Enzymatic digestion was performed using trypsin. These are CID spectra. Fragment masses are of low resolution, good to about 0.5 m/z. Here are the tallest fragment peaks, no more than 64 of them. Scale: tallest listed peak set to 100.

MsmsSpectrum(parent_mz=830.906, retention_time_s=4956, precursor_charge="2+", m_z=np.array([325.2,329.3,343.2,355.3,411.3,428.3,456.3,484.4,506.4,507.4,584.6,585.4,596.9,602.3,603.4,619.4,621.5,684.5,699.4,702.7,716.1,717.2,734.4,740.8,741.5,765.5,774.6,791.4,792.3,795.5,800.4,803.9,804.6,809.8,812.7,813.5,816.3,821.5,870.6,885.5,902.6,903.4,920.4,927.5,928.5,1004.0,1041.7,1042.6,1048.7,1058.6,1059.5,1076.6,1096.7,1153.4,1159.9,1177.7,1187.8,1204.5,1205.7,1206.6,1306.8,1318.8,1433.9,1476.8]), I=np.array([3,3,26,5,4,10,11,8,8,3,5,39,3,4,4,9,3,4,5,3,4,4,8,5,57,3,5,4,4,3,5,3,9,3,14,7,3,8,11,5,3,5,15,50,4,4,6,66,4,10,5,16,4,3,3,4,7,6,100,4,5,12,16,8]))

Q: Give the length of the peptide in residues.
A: Number of residues: 15.

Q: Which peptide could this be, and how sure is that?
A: INDIYDGEGVTEAVR[+10.0083] (confident)

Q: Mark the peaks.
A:
* 325.2 = b3-H2O
* 343.2 = b3
* 355.3 = y3
* 428.3 = a4
* 456.3 = b4
* 484.4 = y4
* 585.4 = y5
* 602.3 = b5-NH3
* 603.4 = y11²⁺
* 619.4 = b5
* 684.5 = y6
* 734.4 = b6
* 741.5 = y7
* 791.4 = b7
* 870.6 = y8
* 902.6 = b8-H2O
* 903.4 = b8-NH3
* 920.4 = b8
* 927.5 = y9
* 928.5 = y9 13C
* 1042.6 = y10
* 1048.7 = a10
* 1058.6 = b10-H2O
* 1076.6 = b10
* 1177.7 = b11
* 1205.7 = y11
* 1206.6 = y11 13C
* 1306.8 = b12
* 1318.8 = y12
* 1433.9 = y13
* 1476.8 = b14

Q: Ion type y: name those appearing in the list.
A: y3, y4, y5, y6, y7, y8, y9, y10, y11, y12 and y13.

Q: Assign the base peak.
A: m/z 1205.7: y11, the last 11 residues (YDGEGVTEAVR), charge 1+.